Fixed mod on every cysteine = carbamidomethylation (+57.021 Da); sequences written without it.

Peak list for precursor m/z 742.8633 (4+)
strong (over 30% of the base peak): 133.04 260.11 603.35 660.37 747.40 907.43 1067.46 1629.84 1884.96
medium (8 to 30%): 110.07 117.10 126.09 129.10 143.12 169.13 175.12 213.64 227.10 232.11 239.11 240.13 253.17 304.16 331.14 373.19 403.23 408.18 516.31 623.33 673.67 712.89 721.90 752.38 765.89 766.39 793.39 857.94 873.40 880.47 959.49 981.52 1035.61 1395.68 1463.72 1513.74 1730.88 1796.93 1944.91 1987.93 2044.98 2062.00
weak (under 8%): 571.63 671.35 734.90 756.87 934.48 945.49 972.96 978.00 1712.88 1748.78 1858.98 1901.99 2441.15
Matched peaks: 175.12 y1, 304.16 y2, 403.23 y3, 516.31 y4, 603.35 y5, 660.37 y6, 747.40 y7, 907.43 y8, 1067.46 y9, 1987.93 y17, 260.11 b2, 373.19 b3, 623.33 b5, 752.38 b6, 880.47 b7, 981.52 b8, 765.89 b13 2+, 1629.84 b14, 1730.88 b15, 1901.99 b16, 2062.00 b17, 1513.74 b13-NH3, 1712.88 b15-H2O, 1884.96 b16-NH3, 2044.98 b17-NH3, 232.11 a2, 110.07 imm. H, 133.04 imm. C(cam)
Match: VCLLHEKTPVSEHVTK(carb)CCSGSLVER (highly likely)
Molecular formula: C123H206N38O41S3; Theoretical neutral mass: 2967.4365 Da; Precursor error: -4.2 ppm; Share of listed intensity explained: 63%; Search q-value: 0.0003; Protein's organism: Mus musculus; Observed mass: 2967.424 Da

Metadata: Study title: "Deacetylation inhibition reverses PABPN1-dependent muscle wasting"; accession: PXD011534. organism=Mus musculus. The study asks how reduced PABPN1 levels cause muscle wasting by comparing proteome and acetylome of mouse muscles expressing shRNA against PABPN1 with control muscles. Acetylated peptides were enriched with anti-acetyl-lysine beads and analysed alongside total proteomes. Digestion protease: trypsin. Acquisition instrument: Q Exactive.